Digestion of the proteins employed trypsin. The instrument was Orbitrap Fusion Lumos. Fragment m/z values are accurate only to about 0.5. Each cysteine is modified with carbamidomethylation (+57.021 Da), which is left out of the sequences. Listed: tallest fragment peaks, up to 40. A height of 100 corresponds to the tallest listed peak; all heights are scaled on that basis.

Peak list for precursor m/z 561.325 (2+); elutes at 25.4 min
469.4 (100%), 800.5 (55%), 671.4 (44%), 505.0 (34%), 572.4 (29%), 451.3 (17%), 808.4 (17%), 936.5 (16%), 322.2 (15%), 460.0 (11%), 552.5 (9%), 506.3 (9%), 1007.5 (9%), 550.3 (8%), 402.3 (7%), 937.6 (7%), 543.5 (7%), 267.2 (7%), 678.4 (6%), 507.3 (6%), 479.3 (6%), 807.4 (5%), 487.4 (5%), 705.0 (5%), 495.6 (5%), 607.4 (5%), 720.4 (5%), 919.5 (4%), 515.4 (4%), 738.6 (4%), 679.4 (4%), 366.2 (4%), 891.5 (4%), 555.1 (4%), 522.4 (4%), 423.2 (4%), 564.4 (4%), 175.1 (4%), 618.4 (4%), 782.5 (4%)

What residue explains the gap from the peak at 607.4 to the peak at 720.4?
Peak-to-peak difference 113.0; matches leucine or isoleucine (L/I), residue mass 113.1.

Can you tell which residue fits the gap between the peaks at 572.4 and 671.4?
The gap amounts to 99.0; the matching residue is valine (V) at residue mass 99.1.

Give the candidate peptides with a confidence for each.
1. IAHEVGIGAVR (firm)

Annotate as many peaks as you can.
175.1 -> y1; 402.3 -> y4; 515.4 -> y5; 572.4 -> y6; 671.4 -> y7; 800.5 -> y8; 469.4 -> y9++; 505.0 -> y10++; 322.2 -> b3; 451.3 -> b4; 550.3 -> b5; 607.4 -> b6; 720.4 -> b7; 782.5 -> y8-H2O; 423.2 -> a4; 522.4 -> a5; 552.5 -> precursor-H2O++

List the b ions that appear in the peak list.
b3, b4, b5, b6 and b7.

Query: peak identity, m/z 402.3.
The ion y4 gives the peak at m/z 402.3; it corresponds to the last 4 residues (GAVR), charge 1+.